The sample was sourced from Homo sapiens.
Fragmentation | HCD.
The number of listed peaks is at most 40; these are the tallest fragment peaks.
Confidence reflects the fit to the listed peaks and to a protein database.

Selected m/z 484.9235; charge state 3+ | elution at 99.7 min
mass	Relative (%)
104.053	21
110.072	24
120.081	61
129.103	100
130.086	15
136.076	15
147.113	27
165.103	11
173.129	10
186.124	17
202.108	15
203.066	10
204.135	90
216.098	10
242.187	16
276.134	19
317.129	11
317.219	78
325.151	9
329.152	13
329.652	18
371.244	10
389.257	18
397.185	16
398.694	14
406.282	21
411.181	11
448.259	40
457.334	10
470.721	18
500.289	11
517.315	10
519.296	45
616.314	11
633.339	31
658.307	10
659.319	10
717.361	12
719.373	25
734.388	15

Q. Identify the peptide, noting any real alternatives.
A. KLFQSDTNAMLGK
Estimated confidence: near certain, 99%

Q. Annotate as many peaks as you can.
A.
mz,ion
129.103,y1-H2O
204.135,y2
317.219,y3
120.081,imm(F)
519.296,y5
448.259,y4
633.339,y6
147.113,y1
719.373,b6
104.053,imm(M)
276.134,internal FQ
389.257,b3
186.124,b3-H2O^2
242.187,b2
734.388,y7
130.086,y1-NH3
717.361,y7-NH3
317.129,internal NAM
616.314,y6-NH3
500.289,b4-NH3
203.066,internal SD
517.315,b4
216.098,internal QS
371.244,b3-H2O

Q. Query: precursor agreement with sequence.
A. The calculated m/z comes out at 484.9220, for an error of +3.0 ppm.

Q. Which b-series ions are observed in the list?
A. b2, b3, b4 and b6.